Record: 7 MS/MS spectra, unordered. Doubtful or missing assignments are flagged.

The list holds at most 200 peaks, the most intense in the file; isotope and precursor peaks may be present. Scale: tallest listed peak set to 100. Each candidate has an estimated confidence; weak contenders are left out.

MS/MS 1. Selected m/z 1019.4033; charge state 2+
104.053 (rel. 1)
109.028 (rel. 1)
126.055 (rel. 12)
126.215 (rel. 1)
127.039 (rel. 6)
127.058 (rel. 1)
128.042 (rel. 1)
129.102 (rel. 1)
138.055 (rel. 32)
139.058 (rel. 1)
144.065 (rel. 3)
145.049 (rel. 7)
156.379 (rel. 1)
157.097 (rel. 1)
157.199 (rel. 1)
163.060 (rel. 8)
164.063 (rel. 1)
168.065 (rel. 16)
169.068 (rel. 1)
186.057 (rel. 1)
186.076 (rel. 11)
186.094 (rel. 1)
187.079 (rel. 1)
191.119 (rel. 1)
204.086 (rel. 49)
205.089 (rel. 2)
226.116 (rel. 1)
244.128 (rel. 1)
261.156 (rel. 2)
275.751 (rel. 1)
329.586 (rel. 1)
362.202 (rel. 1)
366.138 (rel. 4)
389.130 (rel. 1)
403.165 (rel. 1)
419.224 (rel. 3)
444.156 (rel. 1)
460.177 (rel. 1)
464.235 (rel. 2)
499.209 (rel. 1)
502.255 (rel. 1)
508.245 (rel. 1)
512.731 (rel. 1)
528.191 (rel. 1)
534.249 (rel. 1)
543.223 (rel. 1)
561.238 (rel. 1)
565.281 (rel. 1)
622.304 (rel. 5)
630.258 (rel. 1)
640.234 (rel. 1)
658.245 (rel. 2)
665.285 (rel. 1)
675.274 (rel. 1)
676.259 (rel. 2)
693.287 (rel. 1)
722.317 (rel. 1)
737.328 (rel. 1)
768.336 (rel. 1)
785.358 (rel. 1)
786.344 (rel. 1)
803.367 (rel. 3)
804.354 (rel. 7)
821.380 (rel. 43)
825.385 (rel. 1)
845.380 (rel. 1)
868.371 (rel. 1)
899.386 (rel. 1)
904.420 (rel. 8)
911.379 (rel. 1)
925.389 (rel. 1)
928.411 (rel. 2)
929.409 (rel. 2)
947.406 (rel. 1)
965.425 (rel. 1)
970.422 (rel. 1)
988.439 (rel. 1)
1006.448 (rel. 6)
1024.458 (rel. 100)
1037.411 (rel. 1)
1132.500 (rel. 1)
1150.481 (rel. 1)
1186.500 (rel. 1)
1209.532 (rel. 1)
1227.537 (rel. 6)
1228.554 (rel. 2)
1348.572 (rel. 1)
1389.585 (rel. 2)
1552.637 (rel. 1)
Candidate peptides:
1) VGMDGTN[Glycan:HexNAc2Hex5]K | 0.90
Elemental formula: C78H132N12O48S | Bonds covered: 3 of 7 | Residues the ladder does not order: V1-D4, G5-T6
Assigned peaks: 129.102 a2, 138.055 oxonium HexNAc fragment, 139.058 oxonium HexNAc fragment isotope, 144.065 oxonium HexNAc fragment, 168.065 oxonium HexNAc-2H2O, 169.068 oxonium HexNAc-2H2O isotope, 186.076 oxonium HexNAc-H2O, 187.079 oxonium HexNAc-H2O isotope, 204.086 oxonium HexNAc, 205.089 oxonium HexNAc isotope, 261.156 y2, 366.138 oxonium HexHexNAc, 403.165 b4, 419.224 y4, 543.223 b6-H2O, 658.245 b7-NH3, 675.274 b7, 821.380 Y0, 1024.458 Y1, 1227.537 Y2, 1389.585 Y3

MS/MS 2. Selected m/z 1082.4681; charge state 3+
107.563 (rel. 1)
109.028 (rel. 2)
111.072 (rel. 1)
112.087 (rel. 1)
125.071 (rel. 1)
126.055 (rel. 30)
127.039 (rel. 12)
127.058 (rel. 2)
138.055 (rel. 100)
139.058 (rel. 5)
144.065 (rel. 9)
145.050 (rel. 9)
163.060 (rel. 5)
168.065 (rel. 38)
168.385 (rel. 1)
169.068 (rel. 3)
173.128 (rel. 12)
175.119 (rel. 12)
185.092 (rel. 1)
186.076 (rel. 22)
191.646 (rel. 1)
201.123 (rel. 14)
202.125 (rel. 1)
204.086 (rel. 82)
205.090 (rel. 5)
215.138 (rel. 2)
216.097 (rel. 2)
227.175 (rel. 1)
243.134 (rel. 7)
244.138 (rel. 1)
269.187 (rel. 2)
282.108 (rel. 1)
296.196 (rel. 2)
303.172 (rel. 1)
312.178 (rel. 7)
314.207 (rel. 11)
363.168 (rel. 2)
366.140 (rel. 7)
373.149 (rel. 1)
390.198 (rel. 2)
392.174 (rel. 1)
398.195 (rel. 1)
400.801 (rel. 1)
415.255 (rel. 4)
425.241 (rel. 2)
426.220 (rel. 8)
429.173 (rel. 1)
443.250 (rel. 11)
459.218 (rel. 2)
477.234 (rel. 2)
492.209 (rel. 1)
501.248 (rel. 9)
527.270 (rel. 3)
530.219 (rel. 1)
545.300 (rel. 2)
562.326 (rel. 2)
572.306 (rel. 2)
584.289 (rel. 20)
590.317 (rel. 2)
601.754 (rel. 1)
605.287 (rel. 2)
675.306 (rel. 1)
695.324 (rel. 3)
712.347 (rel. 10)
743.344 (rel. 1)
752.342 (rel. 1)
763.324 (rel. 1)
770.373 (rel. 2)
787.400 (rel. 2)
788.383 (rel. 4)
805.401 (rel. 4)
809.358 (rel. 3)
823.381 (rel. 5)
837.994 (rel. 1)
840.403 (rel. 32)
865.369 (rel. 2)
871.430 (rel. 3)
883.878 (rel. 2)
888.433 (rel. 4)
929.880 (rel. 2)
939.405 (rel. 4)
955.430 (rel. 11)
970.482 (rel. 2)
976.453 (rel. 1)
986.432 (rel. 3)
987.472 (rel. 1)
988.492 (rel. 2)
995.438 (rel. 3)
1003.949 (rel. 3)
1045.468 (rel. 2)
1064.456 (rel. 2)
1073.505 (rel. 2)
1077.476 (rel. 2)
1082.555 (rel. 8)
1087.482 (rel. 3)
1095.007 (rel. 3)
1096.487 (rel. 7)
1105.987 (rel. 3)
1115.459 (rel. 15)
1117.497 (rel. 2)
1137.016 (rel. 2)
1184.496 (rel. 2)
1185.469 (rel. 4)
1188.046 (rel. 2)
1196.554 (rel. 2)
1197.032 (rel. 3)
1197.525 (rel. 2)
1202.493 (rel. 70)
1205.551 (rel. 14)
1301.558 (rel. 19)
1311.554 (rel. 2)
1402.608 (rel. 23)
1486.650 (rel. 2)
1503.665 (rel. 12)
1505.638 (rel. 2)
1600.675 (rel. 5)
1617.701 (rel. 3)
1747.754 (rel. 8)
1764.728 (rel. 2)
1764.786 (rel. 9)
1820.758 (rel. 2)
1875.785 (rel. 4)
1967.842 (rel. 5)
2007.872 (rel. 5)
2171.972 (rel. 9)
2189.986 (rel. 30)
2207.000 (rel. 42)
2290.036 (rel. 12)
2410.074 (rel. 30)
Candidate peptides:
1) SLLEFNTTVSC[Carbamidomethyl]DQQGTNHR carrying about 1038 Da of N-glycan of unsettled composition | 0.90
Assigned peaks: 112.087 R-NH3 immonium, 138.055 oxonium HexNAc fragment, 139.058 oxonium HexNAc fragment isotope, 144.065 oxonium HexNAc fragment, 168.065 oxonium HexNAc-2H2O, 169.068 oxonium HexNAc-2H2O isotope, 173.128 a2, 175.119 y1, 186.076 oxonium HexNAc-H2O, 201.123 b2, 202.125 b2 isotope, 204.086 oxonium HexNAc, 205.090 oxonium HexNAc isotope, 215.138 internal LE-CO, 216.097 internal NT, 227.175 internal LL, 243.134 internal LE, 244.138 internal LE isotope, 296.196 b3-H2O, 312.178 y2, 314.207 b3, 363.168 internal FNT, 366.140 oxonium HexHexNAc, 415.255 a4, 425.241 b4-H2O, 426.220 y3, 429.173 internal DQQG, 443.250 b4, 492.209 internal EFNT, 527.270 y4, 562.326 a5, 572.306 b5-H2O, 584.289 y5, 590.317 b5, 601.754 y10++, 695.324 y6-NH3, 712.347 y6, 752.342 y13++, 787.400 b7-H2O, 788.383 b7-NH3, 805.401 b7, 809.358 y14++, 823.381 y7-NH3, 840.403 y7, 888.433 b8-H2O, 955.430 y8, 988.492 b9-NH3, 995.438 y17-NH3++, 1003.949 y17++, 1115.459 y9, 1184.496 y10-H2O, 1185.469 y10-NH3, 1202.493 y10, 1205.551 Y1++, 1301.558 y11, 1402.608 y12, 1486.650 y13-NH3, 1503.665 y13, 1600.675 y14-NH3, 1617.701 y14, 1747.754 y15-NH3, 1764.786 y15, 1875.785 y16-H2O, 2207.000 Y0, 2410.074 Y1

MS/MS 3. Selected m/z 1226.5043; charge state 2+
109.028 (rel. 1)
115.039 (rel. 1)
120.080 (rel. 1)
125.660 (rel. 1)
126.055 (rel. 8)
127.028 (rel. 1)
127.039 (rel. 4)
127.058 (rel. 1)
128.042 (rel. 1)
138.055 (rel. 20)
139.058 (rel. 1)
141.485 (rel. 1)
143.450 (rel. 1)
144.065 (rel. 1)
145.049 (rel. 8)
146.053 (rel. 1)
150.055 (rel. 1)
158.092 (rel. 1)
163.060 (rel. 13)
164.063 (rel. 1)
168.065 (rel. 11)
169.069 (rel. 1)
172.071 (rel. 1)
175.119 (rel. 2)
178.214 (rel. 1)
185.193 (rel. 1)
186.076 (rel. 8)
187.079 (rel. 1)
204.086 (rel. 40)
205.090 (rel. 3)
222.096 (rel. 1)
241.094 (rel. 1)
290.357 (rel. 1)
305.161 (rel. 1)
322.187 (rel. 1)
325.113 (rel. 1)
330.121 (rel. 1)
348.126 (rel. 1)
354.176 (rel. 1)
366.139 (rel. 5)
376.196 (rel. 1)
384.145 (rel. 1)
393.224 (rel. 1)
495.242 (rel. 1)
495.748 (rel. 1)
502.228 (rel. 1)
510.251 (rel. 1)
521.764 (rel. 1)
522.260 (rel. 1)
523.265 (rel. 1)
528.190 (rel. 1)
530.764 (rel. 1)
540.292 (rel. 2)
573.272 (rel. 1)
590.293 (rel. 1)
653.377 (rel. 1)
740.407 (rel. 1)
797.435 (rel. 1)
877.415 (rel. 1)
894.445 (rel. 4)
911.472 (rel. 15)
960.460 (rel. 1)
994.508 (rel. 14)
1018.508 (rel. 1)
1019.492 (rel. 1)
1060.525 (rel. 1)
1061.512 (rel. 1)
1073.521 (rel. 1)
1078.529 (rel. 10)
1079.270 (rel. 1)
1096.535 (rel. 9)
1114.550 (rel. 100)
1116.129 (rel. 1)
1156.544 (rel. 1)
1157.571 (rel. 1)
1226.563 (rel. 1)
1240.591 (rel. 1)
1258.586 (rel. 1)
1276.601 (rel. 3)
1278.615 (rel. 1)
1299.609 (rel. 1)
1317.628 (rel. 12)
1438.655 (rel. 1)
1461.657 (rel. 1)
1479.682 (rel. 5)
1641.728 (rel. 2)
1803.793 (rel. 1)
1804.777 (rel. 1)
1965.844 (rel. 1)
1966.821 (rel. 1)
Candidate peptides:
1) N[Glycan:HexNAc2Hex7]GSLFAFR | 0.90
Elemental formula: C100H158N14O56 | Bonds covered: 5 of 7 | Residues the ladder does not order: G2-S3, A6-F7
Assigned peaks: 138.055 oxonium HexNAc fragment, 139.058 oxonium HexNAc fragment isotope, 144.065 oxonium HexNAc fragment, 168.065 oxonium HexNAc-2H2O, 169.069 oxonium HexNAc-2H2O isotope, 175.119 y1, 186.076 oxonium HexNAc-H2O, 187.079 oxonium HexNAc-H2O isotope, 204.086 oxonium HexNAc, 205.090 oxonium HexNAc isotope, 366.139 oxonium HexHexNAc, 393.224 y3, 540.292 y4, 653.377 y5, 797.435 y7, 911.472 Y0, 1114.550 Y1, 1317.628 Y2, 1479.682 Y3, 1641.728 Y4

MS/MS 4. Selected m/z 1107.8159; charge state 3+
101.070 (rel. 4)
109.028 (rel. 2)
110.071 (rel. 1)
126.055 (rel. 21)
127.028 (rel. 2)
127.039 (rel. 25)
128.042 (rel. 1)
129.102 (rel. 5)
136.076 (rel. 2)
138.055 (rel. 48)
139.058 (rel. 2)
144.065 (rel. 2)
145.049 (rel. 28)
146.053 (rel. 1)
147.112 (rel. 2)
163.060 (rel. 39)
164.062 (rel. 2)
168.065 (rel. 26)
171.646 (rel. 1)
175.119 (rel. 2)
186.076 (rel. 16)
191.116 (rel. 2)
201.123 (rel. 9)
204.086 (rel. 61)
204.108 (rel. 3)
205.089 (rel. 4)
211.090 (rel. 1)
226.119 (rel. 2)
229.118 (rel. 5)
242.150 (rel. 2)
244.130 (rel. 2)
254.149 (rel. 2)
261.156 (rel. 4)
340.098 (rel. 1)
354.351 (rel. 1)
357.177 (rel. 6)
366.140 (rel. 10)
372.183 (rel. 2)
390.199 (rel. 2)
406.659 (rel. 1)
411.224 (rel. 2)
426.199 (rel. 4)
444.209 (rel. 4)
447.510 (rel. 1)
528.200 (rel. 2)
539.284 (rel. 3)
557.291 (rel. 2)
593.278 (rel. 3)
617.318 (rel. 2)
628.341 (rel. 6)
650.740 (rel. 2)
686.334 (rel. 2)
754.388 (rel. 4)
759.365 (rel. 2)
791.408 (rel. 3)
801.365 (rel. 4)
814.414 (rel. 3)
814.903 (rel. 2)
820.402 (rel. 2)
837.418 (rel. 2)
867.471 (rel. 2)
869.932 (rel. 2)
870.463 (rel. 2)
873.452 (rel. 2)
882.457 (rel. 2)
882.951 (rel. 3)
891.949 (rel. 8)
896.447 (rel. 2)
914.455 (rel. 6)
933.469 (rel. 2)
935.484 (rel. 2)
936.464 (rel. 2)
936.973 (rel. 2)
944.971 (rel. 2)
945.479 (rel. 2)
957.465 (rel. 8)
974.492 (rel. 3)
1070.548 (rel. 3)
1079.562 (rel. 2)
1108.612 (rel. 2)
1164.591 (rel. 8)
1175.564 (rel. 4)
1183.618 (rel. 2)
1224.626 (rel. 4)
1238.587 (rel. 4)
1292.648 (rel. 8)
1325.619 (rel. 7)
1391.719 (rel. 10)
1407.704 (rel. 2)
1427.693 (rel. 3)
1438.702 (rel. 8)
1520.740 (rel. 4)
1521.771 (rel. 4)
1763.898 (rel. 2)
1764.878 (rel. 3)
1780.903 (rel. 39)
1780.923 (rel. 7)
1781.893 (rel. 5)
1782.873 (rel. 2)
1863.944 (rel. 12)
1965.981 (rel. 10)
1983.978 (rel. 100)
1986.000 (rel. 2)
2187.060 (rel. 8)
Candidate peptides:
1) DLQSLEDILHQVEN[Glycan:HexNAc2Hex7]K | 0.90
Elemental formula: C134H221N23O73 | Bonds covered: 13 of 14 | Residues the ladder does not order: D1-L2
Assigned peaks: 101.070 Q immonium, 110.071 H immonium, 129.102 y1-H2O, 138.055 oxonium HexNAc fragment, 139.058 oxonium HexNAc fragment isotope, 144.065 oxonium HexNAc fragment, 147.112 y1, 168.065 oxonium HexNAc-2H2O, 186.076 oxonium HexNAc-H2O, 201.123 a2, 204.086 oxonium HexNAc, 205.089 oxonium HexNAc isotope, 229.118 b2, 242.150 internal LQ, 244.130 y2-NH3, 261.156 y2, 357.177 b3, 366.140 oxonium HexHexNAc, 372.183 y3-H2O, 390.199 y3, 426.199 b4-H2O, 444.209 b4, 528.200 oxonium Hex2HexNAc, 539.284 b5-H2O, 557.291 b5, 617.318 y5, 686.334 b6, 754.388 y6, 801.365 b7, 867.471 y7, 896.447 b8-H2O, 914.455 b8, 1164.591 b10, 1224.626 y10, 1292.648 b11, 1391.719 b12, 1407.704 y12-NH3, 1520.740 b13, 1780.903 Y0, 1781.893 Y0 isotope, 1983.978 Y1, 2187.060 Y2

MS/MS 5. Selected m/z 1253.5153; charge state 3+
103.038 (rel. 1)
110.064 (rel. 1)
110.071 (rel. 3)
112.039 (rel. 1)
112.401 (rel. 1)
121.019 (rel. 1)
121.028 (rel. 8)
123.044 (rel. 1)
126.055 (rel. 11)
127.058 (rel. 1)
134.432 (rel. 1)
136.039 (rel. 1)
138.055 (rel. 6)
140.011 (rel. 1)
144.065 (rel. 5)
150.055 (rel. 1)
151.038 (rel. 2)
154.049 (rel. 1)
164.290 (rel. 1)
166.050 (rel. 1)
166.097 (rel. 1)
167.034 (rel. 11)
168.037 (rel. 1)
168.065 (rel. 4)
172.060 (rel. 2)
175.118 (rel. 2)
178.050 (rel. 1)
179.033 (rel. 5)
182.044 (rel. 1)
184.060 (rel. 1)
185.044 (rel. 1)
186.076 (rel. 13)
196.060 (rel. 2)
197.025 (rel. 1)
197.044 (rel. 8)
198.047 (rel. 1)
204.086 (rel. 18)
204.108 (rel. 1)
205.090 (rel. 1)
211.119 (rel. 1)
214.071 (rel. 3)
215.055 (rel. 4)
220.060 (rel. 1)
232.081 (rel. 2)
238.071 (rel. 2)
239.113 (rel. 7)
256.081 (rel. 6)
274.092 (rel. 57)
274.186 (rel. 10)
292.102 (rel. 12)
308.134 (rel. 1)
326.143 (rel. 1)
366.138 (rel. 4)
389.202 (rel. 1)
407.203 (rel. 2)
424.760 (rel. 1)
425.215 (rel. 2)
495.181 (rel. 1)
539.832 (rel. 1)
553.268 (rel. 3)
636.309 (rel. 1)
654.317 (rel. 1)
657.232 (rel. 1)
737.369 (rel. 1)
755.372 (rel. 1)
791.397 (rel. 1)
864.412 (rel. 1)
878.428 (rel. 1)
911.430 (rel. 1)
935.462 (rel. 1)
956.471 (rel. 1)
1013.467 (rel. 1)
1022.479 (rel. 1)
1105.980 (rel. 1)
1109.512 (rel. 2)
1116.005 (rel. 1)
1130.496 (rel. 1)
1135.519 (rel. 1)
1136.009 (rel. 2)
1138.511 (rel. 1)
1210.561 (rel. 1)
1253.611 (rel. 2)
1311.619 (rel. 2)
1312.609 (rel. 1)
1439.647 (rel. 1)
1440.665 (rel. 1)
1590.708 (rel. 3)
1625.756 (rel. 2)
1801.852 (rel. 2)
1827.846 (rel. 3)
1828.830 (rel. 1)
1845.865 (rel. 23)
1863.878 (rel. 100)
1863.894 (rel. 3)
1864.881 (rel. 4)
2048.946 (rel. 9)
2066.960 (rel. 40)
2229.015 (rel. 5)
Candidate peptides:
1) HTSVQTTSSGSGPFTDVR plus O-linked sugar of composition HexNAc2Hex2NeuAc4 (+1894.646 Da), site not determined | 0.90
Assigned peaks: 110.071 H immonium, 138.055 oxonium HexNAc fragment, 144.065 oxonium HexNAc fragment, 168.065 oxonium HexNAc-2H2O, 175.118 y1, 186.076 oxonium HexNAc-H2O, 204.086 oxonium HexNAc, 205.090 oxonium HexNAc isotope, 239.113 b2, 274.092 oxonium NeuAc-H2O, 274.186 y2, 292.102 oxonium NeuAc, 366.138 oxonium HexHexNAc, 407.203 b4-H2O, 425.215 b4, 553.268 b5, 636.309 b6-H2O, 654.317 b6, 791.397 y7, 1109.512 y11, 1210.561 y12, 1311.619 y13, 1590.708 b16, 1625.756 y16, 1863.878 Y0, 1864.881 Y0 isotope, 2066.960 Y1

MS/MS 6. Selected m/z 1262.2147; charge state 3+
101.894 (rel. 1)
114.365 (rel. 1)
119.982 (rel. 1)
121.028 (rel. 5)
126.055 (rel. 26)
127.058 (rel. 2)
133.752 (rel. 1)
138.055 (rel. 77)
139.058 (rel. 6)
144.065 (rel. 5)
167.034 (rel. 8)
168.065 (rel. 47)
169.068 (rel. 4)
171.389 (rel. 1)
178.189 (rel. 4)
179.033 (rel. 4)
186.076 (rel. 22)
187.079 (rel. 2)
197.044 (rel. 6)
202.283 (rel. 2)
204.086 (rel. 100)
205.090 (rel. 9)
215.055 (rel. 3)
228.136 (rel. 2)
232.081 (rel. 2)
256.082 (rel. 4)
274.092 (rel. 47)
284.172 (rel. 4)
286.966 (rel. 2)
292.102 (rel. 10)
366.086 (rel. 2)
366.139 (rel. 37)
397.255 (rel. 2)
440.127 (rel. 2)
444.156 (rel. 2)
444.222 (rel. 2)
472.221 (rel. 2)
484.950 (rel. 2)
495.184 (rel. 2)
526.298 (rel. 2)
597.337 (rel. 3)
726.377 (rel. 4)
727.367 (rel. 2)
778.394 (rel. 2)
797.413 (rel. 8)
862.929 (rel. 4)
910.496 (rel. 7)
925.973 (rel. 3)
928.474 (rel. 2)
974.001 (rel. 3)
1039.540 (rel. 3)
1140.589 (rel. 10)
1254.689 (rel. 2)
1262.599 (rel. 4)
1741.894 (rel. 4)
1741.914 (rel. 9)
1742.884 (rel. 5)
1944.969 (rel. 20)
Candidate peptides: no confident match

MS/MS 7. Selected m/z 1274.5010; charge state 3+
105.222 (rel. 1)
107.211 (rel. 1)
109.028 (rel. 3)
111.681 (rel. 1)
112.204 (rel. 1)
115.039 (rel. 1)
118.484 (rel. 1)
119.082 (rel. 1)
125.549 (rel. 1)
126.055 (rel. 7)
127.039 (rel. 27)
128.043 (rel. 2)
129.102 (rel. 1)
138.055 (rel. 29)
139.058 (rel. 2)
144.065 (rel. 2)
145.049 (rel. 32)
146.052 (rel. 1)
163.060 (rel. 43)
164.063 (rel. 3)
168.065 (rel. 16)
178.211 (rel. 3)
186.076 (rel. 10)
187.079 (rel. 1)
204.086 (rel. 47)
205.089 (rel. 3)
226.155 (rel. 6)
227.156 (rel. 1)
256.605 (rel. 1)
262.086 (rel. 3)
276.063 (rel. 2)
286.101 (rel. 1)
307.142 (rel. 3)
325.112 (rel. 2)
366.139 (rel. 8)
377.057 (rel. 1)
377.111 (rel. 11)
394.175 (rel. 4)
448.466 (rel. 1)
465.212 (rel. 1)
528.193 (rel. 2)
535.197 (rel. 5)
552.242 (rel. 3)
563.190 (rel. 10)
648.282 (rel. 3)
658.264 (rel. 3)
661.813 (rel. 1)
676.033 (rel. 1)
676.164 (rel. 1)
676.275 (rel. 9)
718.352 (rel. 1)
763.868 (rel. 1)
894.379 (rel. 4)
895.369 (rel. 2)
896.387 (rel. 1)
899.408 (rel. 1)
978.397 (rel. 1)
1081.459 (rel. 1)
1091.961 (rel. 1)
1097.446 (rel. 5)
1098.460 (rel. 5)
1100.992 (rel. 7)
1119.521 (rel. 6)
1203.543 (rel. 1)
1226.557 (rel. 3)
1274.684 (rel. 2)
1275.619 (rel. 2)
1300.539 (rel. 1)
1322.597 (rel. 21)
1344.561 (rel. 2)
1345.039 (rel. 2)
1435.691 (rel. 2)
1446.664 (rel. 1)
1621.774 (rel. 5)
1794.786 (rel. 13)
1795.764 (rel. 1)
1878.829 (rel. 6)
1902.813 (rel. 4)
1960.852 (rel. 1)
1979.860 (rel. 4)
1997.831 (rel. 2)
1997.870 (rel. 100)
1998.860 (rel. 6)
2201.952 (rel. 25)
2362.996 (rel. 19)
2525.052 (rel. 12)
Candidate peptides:
1) TC[Carbamidomethyl]DWLPKPN[Glycan:HexNAc2Hex10]MSASC[Carbamidomethyl]K | 0.90
Elemental formula: C151H245N23O84S3 | Bonds covered: 9 of 14 | Residues the ladder does not order: T1-C2, P6-K7, P8-M10, C14-K15
Assigned peaks: 129.102 y1-H2O, 138.055 oxonium HexNAc fragment, 139.058 oxonium HexNAc fragment isotope, 144.065 oxonium HexNAc fragment, 168.065 oxonium HexNAc-2H2O, 186.076 oxonium HexNAc-H2O, 187.079 oxonium HexNAc-H2O isotope, 204.086 oxonium HexNAc, 205.089 oxonium HexNAc isotope, 226.155 internal PK, 227.156 internal PK isotope, 262.086 b2, 276.063 internal C[Carbamidomethyl]D, 307.142 y2, 366.139 oxonium HexHexNAc, 377.111 b3, 394.175 y3, 465.212 y4, 528.193 oxonium Hex2HexNAc, 535.197 a4, 552.242 y5, 563.190 b4, 648.282 a5, 658.264 b5-H2O, 676.275 b5, 894.379 y8, 1119.521 y10, 1794.786 Y0, 1997.870 Y1, 1998.860 Y1 isotope, 2362.996 Y3, 2525.052 Y4

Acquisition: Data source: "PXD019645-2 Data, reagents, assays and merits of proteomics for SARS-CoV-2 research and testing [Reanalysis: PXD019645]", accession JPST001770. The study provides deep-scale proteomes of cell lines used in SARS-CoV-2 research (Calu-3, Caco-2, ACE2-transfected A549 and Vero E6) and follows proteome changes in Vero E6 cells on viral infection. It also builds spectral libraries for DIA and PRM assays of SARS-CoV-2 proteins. Proteolysis: trypsin. Instrument for these spectra: Orbitrap Fusion Lumos.